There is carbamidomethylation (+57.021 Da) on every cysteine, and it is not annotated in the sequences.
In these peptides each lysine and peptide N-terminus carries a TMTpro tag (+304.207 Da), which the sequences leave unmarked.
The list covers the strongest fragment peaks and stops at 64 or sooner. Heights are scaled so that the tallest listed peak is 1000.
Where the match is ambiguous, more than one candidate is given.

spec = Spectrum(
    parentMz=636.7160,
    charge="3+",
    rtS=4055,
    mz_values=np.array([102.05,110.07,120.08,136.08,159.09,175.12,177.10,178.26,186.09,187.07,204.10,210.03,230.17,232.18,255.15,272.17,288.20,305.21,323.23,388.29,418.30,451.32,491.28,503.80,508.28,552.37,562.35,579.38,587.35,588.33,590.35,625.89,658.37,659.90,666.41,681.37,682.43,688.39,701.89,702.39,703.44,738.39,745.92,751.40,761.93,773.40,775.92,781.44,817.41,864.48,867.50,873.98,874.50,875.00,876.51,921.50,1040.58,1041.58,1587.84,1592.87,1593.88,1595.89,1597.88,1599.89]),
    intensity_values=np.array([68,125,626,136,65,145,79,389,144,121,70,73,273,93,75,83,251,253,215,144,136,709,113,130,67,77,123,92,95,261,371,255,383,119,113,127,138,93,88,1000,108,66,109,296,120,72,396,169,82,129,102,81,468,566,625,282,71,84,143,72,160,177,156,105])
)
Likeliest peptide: IGDKLDIICPR
Match probability: 0.99
Mods: only the fixed ones
Chemical formula: C72[13C]14H148N18[15N]4O23S
Precursor error: +5.4 ppm
Matched intensity: 18%
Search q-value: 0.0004
Taxon: Mus musculus
Measured neutral mass: 1907.126 Da
Matched peaks:
175.12,y1
255.15,y2-NH3
272.17,y2
305.21,tag ion
418.30,b1
562.35,a3
590.35,b3
625.89,b6++
658.37,y5
659.90,y8++
682.43,b7++
745.92,y10++
773.40,y6

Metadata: The sample under study is from Mus musculus. The sample: material: heart. Proteins were proteolysed with trypsin. Run on Orbitrap Fusion Lumos, fragmented with HCD.